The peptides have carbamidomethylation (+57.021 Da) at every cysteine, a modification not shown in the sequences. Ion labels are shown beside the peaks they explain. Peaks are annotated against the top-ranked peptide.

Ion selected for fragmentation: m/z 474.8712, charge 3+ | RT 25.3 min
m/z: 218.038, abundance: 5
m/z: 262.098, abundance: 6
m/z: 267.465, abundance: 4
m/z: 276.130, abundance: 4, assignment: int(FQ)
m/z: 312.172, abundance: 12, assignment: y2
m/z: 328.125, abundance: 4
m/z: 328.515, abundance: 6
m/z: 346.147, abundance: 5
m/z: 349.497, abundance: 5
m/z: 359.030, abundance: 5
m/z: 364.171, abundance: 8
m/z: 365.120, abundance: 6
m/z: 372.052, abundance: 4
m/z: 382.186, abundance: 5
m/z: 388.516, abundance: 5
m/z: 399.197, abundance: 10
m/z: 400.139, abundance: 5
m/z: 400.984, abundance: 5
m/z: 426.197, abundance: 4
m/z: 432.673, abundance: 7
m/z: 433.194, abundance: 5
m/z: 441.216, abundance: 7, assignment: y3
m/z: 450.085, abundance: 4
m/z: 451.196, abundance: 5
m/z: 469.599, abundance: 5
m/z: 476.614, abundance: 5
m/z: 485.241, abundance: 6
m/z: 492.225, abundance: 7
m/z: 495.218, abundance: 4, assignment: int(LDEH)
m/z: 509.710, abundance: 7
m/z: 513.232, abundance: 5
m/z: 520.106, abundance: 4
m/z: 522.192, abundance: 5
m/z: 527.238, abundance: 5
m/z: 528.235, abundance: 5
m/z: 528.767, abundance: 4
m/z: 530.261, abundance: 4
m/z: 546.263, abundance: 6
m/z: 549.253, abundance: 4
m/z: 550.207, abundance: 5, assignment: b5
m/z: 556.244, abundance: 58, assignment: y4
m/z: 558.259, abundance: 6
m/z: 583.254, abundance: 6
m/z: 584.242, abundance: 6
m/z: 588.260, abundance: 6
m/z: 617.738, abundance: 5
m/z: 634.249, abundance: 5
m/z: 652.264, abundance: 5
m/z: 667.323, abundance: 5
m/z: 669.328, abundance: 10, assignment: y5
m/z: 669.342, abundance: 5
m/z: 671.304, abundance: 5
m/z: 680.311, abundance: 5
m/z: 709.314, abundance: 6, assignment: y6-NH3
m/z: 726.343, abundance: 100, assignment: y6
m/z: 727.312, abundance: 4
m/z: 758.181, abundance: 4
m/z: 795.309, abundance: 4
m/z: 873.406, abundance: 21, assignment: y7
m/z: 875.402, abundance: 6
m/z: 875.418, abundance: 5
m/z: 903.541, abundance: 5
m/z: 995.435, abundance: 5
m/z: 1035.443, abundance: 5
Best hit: GGFQCFGLDEHR, very strong
Mods: only the fixed ones | Formula: C61H87N19O19S | Theoretical neutral mass: 1421.6146 Da | Error: -16.0 ppm | Bonds covered: 6 of 11 | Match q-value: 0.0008 | Observed mass: 1421.592 Da | Order taken from the database: G1-C5, H11-R12

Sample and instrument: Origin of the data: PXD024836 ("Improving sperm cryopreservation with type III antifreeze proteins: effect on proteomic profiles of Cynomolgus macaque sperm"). Sample details: organism: Macaca fascicularis; material: sperm. Protease for the digest: trypsin. MS used: timsTOF Pro.